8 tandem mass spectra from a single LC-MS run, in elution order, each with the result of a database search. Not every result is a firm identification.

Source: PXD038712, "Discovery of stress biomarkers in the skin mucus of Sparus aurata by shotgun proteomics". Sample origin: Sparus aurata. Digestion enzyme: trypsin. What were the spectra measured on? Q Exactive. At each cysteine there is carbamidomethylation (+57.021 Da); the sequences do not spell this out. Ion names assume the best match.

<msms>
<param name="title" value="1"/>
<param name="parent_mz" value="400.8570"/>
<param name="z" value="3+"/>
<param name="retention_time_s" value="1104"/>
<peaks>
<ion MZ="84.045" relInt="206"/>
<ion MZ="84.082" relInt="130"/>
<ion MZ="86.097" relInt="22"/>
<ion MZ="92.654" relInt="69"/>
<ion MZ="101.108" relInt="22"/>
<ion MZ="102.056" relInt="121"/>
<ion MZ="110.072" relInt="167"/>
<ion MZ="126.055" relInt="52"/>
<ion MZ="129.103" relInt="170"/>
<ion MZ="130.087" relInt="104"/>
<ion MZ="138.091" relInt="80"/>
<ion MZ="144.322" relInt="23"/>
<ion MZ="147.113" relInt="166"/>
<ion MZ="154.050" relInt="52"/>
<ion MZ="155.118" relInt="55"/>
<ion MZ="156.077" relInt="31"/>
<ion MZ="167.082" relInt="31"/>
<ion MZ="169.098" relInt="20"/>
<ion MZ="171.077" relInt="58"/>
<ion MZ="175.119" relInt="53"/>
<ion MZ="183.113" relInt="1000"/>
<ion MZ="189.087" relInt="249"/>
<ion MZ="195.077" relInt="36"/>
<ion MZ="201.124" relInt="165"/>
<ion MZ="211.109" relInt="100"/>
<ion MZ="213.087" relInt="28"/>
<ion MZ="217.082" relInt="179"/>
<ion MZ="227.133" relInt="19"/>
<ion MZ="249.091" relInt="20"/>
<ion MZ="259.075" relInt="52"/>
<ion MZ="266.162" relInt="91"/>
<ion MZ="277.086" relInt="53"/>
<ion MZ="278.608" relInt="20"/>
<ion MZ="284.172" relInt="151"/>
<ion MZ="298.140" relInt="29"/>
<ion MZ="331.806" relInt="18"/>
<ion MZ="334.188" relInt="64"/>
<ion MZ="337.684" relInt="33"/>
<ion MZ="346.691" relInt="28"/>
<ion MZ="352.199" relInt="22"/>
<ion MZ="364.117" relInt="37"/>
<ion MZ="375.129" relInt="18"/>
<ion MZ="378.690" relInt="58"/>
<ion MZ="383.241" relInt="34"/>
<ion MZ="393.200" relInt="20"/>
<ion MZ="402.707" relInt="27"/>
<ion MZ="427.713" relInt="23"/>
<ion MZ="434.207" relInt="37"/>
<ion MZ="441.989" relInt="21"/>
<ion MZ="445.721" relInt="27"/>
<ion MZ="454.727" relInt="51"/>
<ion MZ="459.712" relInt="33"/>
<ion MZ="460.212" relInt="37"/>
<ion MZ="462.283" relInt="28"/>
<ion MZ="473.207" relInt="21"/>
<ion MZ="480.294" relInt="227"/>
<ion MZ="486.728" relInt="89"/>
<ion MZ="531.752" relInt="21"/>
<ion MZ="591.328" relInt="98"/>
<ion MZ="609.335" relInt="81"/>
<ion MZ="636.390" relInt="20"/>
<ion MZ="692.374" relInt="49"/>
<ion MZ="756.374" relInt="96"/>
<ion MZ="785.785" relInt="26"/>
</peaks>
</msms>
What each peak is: 147.113 (y1); 284.172 (y2); 383.241 (y3); 480.294 (y4); 609.335 (y5); 756.374 (y6); 378.690 (y6²⁺); 486.728 (y8²⁺); 129.103 (y1-H2O); 130.087 (y1-NH3); 266.162 (y2-H2O); 462.283 (y4-H2O); 591.328 (y5-H2O); 692.374 (y6-CH4SO); 346.691 (y6-CH4SO²⁺); 434.207 (y7-H2O²⁺); 454.727 (y8-CH4SO²⁺); 211.109 (b2-H2O); 298.140 (b3-H2O); 102.056 (a1); 201.124 (a2); 334.188 (int(PVH)); 364.117 (int(SEM(ox))); 473.207 (int(M(ox)EPV)); 84.045 (imm(E-H2O)); 84.082 (imm(K-NH3)); 101.108 (imm(K)); 110.072 (imm(H))
Candidates, best first:
1. EVSEM(ox)EPVHK: 0.99
Bond coverage: 7 of 9
Protein: Plectin b (LOC115567390, A0A671WSJ2)
Taxon: Sparus aurata
Neutral mass: 1199.549 Da
Stretches of unproven order: E1-V2, S3-E4

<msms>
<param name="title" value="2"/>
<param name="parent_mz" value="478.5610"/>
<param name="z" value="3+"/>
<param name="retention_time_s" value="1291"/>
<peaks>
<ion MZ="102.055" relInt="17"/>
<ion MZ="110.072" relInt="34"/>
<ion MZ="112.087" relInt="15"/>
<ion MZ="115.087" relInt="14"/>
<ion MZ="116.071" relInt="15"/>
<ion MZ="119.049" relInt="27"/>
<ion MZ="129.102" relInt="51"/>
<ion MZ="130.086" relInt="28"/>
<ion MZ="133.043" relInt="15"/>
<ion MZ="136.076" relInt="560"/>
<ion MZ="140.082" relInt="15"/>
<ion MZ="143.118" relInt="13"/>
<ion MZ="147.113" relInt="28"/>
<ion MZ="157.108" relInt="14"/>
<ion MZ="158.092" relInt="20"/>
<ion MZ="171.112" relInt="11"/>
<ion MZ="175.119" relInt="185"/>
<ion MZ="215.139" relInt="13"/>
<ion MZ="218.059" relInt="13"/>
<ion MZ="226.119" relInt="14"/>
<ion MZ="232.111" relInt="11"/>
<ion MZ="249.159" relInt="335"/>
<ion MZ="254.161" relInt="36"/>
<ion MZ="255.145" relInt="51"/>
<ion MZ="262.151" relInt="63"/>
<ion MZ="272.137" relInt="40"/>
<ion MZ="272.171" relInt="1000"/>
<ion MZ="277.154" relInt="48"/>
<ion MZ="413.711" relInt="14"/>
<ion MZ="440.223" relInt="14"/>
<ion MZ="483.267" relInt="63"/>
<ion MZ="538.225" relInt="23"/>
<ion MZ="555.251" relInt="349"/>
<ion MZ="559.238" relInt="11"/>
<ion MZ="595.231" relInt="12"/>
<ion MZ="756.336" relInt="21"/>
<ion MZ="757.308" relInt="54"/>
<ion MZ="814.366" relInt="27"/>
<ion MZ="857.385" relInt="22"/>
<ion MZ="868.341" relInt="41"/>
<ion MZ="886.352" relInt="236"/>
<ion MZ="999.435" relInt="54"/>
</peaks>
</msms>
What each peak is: 175.119 (y1); 272.171 (y2); 413.711 (y7²⁺); 277.154 (b2); 157.108 (y1-H2O); 158.092 (y1-NH3); 254.161 (y2-H2O); 255.145 (y2-NH3); 249.159 (a2); 272.137 (int(DR)); 440.223 (int(PADR)); 555.251 (int(PADRD)); 102.055 (imm(E)); 112.087 (imm(R-NH3)); 136.076 (imm(Y))
Candidates, best first:
1. YIESDPADRDPR: 0.90
Bond coverage: 4 of 11
Protein: Gelsolin (GSN, A0A671U3D8)
Taxon: Sparus aurata
Neutral mass: 1432.661 Da
Stretches of unproven order: Y1-I2, E3-D5, P6-D10

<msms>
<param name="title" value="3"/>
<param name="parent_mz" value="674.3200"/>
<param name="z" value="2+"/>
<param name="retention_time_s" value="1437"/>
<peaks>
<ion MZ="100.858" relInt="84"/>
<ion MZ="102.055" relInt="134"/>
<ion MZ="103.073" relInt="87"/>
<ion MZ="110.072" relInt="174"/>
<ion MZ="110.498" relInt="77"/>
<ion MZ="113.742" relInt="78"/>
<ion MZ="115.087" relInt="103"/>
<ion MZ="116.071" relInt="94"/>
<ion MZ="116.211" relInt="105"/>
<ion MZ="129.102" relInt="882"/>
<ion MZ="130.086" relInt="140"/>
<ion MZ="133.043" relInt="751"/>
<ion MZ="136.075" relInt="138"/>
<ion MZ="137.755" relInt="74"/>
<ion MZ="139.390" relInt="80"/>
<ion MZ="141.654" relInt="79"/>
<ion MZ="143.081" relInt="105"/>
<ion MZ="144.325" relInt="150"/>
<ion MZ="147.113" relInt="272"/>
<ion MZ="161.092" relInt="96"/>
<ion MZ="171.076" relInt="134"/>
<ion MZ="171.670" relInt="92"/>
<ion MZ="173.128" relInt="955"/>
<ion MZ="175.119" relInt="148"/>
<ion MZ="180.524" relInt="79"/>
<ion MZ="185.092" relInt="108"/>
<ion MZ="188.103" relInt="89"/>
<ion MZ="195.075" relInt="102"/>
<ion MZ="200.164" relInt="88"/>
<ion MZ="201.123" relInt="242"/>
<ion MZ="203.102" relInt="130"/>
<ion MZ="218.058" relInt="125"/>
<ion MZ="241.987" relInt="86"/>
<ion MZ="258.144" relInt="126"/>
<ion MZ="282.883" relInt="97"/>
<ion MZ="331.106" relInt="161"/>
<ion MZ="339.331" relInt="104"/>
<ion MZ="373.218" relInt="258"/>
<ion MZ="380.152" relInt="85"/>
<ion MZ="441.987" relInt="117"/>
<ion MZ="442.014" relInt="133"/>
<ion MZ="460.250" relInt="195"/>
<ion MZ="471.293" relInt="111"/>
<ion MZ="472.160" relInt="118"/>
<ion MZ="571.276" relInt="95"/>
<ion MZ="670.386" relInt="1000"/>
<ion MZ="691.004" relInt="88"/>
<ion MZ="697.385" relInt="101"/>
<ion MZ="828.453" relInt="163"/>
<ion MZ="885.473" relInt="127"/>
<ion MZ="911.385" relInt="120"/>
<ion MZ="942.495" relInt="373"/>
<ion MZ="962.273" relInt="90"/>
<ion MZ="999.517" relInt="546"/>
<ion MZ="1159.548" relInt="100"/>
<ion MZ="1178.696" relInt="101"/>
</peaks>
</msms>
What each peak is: 175.119 (y1); 373.218 (y3); 460.250 (y4); 670.386 (y6); 828.453 (y8); 885.473 (y9); 942.495 (y10); 999.517 (y11); 1159.548 (y12); 571.276 (y12-H2O²⁺); 171.076 (b2-H2O); 331.106 (b3-H2O); 161.092 (a2); 133.043 (imm(C(cam)))
Candidates, best first:
1. STCGGGGTPLSPTR: 0.99
Bond coverage: 9 of 13
Protein: Lamin B1 (LMNB1, A0A671VN47)
Taxon: Sparus aurata
Neutral mass: 1346.625 Da
Stretches of unproven order: S1-T2, G7-T8, P9-L10, P12-T13

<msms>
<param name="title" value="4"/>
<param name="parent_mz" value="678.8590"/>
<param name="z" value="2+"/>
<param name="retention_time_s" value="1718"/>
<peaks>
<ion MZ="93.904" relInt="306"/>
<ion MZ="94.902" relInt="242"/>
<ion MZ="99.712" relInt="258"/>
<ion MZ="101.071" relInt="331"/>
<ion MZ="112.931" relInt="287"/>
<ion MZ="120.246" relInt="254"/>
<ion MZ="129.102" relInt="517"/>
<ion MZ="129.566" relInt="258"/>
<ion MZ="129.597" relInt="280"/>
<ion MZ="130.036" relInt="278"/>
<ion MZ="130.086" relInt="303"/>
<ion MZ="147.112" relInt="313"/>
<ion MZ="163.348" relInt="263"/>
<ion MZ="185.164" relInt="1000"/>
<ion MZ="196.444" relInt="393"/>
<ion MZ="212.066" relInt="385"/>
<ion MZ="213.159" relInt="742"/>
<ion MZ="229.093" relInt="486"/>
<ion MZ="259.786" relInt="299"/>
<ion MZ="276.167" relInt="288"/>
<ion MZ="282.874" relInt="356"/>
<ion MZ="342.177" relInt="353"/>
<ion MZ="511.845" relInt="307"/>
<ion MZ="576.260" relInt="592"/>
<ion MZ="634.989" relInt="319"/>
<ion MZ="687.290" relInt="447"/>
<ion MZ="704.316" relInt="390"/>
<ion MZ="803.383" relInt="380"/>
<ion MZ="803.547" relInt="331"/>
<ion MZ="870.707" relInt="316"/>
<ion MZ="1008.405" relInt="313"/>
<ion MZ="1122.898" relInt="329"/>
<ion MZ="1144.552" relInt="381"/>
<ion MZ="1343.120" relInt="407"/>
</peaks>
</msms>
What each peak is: 147.112 (y1); 576.260 (y6); 704.316 (y7); 803.383 (y8); 1144.552 (y11); 213.159 (b2); 129.102 (y1-H2O); 130.086 (y1-NH3); 687.290 (y7-NH3); 185.164 (a2); 342.177 (int(VNQ)); 101.071 (imm(Q))
Candidates, best first:
1. IVVNQVQGADGEK: 0.90
Bond coverage: 5 of 12
Protein: Semaphorin-1A (sema4e, A0A671X677)
Taxon: Sparus aurata
Neutral mass: 1355.703 Da
Stretches of unproven order: I1-V2, V3-Q5, G8-E12

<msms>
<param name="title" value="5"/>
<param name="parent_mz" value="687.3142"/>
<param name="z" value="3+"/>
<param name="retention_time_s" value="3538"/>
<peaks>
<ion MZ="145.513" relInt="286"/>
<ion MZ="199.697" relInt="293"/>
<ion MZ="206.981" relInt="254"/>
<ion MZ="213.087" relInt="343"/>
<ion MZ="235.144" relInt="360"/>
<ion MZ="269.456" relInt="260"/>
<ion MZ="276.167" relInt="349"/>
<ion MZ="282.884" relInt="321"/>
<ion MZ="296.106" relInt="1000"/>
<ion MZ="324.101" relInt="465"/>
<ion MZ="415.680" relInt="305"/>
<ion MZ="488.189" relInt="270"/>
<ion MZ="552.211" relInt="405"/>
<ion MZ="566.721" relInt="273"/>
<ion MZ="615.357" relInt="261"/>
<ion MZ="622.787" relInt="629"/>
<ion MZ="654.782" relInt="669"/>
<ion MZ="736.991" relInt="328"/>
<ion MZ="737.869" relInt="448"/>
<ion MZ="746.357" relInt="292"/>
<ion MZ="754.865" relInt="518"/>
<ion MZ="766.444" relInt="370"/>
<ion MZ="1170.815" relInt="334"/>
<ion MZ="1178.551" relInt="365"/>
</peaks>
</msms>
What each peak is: 766.444 (y7); 754.865 (y14²⁺); 324.101 (b2); 552.211 (b4); 1178.551 (y11-NH3); 746.357 (y14-NH3²⁺); 296.106 (a2)
Candidates, best first:
1. CYLDPDTENDASYGALKK: 0.60
Neutral mass: 2058.921 Da

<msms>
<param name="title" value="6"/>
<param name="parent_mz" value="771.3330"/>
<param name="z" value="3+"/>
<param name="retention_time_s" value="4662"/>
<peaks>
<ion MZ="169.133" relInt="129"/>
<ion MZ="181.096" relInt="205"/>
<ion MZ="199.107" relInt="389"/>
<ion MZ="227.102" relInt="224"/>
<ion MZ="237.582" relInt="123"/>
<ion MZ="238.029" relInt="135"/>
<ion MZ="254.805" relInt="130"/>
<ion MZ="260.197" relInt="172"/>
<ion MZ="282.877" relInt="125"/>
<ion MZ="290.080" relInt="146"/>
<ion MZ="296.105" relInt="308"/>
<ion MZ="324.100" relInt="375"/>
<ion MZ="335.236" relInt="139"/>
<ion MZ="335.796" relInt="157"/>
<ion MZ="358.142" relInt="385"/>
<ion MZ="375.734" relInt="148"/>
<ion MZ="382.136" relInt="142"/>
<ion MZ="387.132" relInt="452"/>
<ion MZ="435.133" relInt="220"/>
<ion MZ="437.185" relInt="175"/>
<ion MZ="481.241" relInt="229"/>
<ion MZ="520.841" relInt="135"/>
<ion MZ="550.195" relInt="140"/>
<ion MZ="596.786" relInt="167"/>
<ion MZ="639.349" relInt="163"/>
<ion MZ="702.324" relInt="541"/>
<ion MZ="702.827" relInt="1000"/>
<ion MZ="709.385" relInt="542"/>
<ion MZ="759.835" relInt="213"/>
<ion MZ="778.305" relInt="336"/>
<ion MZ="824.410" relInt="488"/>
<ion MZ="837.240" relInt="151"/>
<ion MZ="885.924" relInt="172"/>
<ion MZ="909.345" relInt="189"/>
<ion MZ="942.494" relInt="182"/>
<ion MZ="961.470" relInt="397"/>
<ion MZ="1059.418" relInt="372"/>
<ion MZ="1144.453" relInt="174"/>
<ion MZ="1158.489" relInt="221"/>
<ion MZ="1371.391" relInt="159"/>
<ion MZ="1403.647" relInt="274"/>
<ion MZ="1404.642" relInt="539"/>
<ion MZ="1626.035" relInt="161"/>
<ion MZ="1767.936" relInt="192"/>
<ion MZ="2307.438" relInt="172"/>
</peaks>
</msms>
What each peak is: 260.197 (y2); 709.385 (y7); 824.410 (y8); 961.470 (y9); 481.241 (y9²⁺); 1403.647 (y13); 702.324 (y13²⁺); 759.835 (y14²⁺); 358.142 (b3); 909.345 (b7); 382.136 (int(EHD)); 387.132 (int(PEC)); 437.185 (int(CYL)); 550.195 (int(PECY)); 778.305 (int(PECYLD))
Candidates, best first:
1. MPECYLDPDTEHDASYGALK: 0.90
Bond coverage: 7 of 19
Protein: Desmoplakin b (LOC115591463, A0A671W225)
Taxon: Sparus aurata
Neutral mass: 2310.977 Da
Stretches of unproven order: M1-E3, C4-L6, P8-E11, A14-A18, L19-K20

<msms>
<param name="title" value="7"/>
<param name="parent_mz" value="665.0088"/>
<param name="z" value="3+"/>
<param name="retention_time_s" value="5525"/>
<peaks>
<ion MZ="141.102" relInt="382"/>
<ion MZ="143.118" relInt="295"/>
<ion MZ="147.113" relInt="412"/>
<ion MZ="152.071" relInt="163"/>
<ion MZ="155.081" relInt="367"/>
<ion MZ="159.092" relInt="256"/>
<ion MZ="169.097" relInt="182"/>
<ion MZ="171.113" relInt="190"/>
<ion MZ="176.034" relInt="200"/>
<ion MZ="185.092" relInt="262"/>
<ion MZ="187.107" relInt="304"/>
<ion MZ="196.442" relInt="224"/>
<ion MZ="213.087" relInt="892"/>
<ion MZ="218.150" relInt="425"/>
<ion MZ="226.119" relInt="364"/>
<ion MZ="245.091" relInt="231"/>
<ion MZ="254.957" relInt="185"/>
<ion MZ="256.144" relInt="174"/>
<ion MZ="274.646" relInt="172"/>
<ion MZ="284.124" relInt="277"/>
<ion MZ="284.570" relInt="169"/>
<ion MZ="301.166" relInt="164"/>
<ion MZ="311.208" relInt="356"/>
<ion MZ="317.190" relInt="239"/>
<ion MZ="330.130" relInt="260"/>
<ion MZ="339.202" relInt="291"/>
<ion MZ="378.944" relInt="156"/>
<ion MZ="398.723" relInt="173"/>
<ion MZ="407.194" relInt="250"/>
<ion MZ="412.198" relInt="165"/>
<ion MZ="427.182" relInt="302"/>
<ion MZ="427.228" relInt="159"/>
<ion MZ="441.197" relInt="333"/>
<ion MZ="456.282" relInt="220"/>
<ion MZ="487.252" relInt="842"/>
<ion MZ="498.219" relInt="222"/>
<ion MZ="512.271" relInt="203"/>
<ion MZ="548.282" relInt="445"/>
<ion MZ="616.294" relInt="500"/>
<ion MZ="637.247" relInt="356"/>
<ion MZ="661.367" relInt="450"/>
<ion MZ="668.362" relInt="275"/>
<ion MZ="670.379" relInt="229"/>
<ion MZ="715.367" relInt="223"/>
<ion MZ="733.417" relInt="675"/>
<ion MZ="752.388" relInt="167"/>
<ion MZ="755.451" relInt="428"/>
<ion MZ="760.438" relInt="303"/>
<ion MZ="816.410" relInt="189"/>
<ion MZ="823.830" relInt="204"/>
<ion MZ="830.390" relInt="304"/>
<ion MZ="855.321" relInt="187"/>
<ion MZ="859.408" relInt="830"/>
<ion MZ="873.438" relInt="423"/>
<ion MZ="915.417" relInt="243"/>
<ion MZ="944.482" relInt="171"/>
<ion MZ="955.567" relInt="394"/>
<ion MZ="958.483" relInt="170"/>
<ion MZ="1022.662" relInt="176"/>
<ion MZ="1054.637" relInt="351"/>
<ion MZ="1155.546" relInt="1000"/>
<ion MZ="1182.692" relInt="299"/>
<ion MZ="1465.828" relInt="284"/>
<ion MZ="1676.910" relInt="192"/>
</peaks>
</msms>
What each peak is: 147.113 (y1); 218.150 (y2); 487.252 (y5); 616.294 (y6); 715.367 (y7); 830.390 (y8); 1155.546 (y11); 169.097 (b2); 284.124 (b3); 498.219 (b5); 141.102 (a2); 330.130 (int(DVD)); 427.182 (int(PDVD)); 441.197 (int(PDID)); 456.282 (int(VDIK)); 668.362 (int(PDVDIK))
Candidates, best first:
1. APDVDIKVPDIDVEGPDAK: 0.99
Bond coverage: 10 of 18
Protein: AHNAK nucleoprotein (AHNAK, A0A671VWS5)
Taxon: Sparus aurata
Neutral mass: 1992.005 Da
Stretches of unproven order: A1-P2, V4-D5, I6-V8, P9-I11, G15-D17
Apparently also in the isolation window: VSPGAIPWQVSIQVRPQK, charge 3, m/z 664.05; its peaks: 187.107 (b2); 755.451 (y6); 955.567 (y8); 1054.637 (y9); 1182.692 (y10); 1465.828 (y12)

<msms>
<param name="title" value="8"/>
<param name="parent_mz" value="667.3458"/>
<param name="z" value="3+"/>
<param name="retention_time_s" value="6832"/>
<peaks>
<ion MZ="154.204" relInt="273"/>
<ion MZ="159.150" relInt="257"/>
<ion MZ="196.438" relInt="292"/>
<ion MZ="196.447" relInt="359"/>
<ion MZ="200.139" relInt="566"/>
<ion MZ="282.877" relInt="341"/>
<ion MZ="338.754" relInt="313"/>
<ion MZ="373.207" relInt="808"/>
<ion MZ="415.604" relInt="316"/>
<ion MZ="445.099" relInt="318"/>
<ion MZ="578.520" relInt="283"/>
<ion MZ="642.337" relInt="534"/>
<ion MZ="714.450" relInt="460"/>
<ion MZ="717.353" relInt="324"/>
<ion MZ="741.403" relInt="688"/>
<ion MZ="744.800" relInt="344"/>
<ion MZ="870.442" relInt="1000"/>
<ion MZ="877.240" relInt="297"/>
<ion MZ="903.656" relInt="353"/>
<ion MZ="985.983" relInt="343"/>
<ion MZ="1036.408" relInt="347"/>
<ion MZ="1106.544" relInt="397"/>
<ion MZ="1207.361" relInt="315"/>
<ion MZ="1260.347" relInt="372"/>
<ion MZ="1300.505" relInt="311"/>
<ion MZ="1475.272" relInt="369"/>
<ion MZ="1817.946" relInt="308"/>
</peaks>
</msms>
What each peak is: 373.207 (y3); 717.353 (y6); 642.337 (b5); 741.403 (b6); 870.442 (b7)
Candidates, best first:
1. RLADWVEVQSVSAWPEK: 0.90
Bond coverage: 5 of 16
Protein: Cytosolic non-specific dipeptidase (CNDP2, A0A671W6L7)
Taxon: Sparus aurata
Neutral mass: 1999.016 Da
Stretches of unproven order: R1-W5, V8-V11, S12-W14, P15-K17